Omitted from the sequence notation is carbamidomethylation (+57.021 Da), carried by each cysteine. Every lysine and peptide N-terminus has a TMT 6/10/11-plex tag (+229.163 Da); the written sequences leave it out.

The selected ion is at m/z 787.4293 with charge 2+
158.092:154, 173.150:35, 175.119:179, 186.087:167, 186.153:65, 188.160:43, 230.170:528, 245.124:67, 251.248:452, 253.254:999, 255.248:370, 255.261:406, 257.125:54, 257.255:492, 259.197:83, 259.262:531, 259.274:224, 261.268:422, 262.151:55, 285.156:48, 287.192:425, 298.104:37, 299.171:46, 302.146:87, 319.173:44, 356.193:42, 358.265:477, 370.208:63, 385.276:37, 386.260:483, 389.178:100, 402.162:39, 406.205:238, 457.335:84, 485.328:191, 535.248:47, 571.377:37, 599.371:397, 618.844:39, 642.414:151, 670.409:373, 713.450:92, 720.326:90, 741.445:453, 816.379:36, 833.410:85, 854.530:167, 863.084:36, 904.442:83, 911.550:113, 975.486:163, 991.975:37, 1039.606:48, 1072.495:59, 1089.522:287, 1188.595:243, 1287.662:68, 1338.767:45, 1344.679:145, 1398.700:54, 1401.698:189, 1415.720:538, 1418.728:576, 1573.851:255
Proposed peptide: GVVNAALGQESGSR, 0.99
Elemental formula: C62[13C]4H113N20[15N]O23
Theoretical neutral mass: 1572.8423 Da
Error: +1.1 ppm
Cleavages seen: 13 of 13
Neutral mass: 1572.844 Da
Matched peaks:
158.092:154 y1-NH3, 173.150:35 unassigned, 175.119:179 y1, 186.087:167 internal NA, 186.153:65 unassigned, 188.160:43 unassigned, 230.170:528 tag ion, 245.124:67 y2-NH3, 251.248:452 unassigned, 253.254:999 unassigned, 255.248:370 unassigned, 255.261:406 unassigned, 257.125:54 internal NAA, 257.255:492 unassigned, 259.197:83 a1, 259.262:531 unassigned, 259.274:224 unassigned, 261.268:422 unassigned, 262.151:55 y2, 285.156:48 internal VNA, 287.192:425 b1, 298.104:37 unassigned, 299.171:46 internal LGQ, 302.146:87 y3-NH3, 319.173:44 y3, 356.193:42 internal VNAA, 358.265:477 a2, 370.208:63 internal NAAL, 385.276:37 unassigned, 386.260:483 b2, 389.178:100 y4-NH3, 402.162:39 internal GQES, 406.205:238 y4, 457.335:84 a3, 485.328:191 b3, 535.248:47 y5, 571.377:37 a4, 599.371:397 b4, 618.844:39 unassigned, 642.414:151 a5, 670.409:373 b5, 713.450:92 a6, 720.326:90 y7, 741.445:453 b6, 816.379:36 y8-NH3, 833.410:85 y8, 854.530:167 b7, 863.084:36 unassigned, 904.442:83 y9, 911.550:113 b8, 975.486:163 y10, 991.975:37 unassigned, 1039.606:48 b9, 1072.495:59 y11-NH3, 1089.522:287 y11, 1188.595:243 y12, 1287.662:68 y13, 1338.767:45 unassigned, 1344.679:145 unassigned, 1398.700:54 unassigned, 1401.698:189 unassigned, 1415.720:538 unassigned, 1418.728:576 unassigned, 1573.851:255 precursor

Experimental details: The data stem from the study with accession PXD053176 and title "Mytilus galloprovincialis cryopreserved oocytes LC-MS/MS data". Biological source: Mytilus galloprovincialis. The study tests how two cryoprotectants, dimethyl sulfoxide and ethylene glycol, affect Mediterranean mussel oocytes, either alone with flash freezing or followed by monitored slow freezing, against seawater controls. Oocytes from four females were split into five treatments. The 20 samples were TMT-labelled and pooled, so each run holds a mix of conditions. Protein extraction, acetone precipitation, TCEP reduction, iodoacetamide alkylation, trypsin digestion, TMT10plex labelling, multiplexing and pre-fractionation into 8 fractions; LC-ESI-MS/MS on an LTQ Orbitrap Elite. Recorded for this sample: material: oocytes; multiplexed conditions: seawater control, DMSO 1.5 M, ethylene glycol 1.5 M, each cryoprotectant with flash freezing or monitored slow freezing; fraction: 4. Cleaved with trypsin. Instrument: LTQ Orbitrap Elite.